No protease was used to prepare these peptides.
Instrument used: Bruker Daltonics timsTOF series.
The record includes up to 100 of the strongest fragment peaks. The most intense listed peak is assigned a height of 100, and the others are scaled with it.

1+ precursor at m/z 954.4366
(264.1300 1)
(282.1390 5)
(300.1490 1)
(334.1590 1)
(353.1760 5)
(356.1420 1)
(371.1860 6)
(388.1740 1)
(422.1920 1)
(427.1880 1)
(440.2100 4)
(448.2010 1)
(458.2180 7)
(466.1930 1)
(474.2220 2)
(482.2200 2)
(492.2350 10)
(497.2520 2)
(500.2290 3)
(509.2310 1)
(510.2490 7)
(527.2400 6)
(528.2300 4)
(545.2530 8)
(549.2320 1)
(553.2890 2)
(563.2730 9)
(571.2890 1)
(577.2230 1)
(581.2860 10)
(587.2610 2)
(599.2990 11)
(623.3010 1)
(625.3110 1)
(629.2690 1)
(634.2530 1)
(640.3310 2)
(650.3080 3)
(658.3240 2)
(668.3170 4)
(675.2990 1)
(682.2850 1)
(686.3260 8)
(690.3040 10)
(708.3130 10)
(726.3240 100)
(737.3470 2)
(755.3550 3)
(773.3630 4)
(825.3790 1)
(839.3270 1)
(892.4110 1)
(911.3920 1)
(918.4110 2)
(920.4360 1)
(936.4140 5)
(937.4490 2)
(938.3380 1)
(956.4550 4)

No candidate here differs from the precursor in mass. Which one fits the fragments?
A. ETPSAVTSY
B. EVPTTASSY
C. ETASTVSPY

Option: B; peptide: EVPTTASSY.

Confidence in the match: 0.99
Ion assignments: int(PTT-H2O) = 282.1390 | int(PTT) = 300.1490 | y(3) = 356.1420 | int(PTTA) = 371.1860 | y(4) = 427.1880 | int(PTTAS) = 458.2180 | b(5)-H2O = 510.2490 | y(5) = 528.2300 | int(PTTASS) = 545.2530 | b(6)-H2O = 581.2860 | b(6) = 599.2990 | y(6) = 629.2690 | b(7)-H2O = 668.3170 | b(7) = 686.3260 | y(7)-H2O = 708.3130 | y(7) = 726.3240 | b(8)-H2O = 755.3550 | b(8) = 773.3630 | y(8) = 825.3790 | p-H2O = 936.4140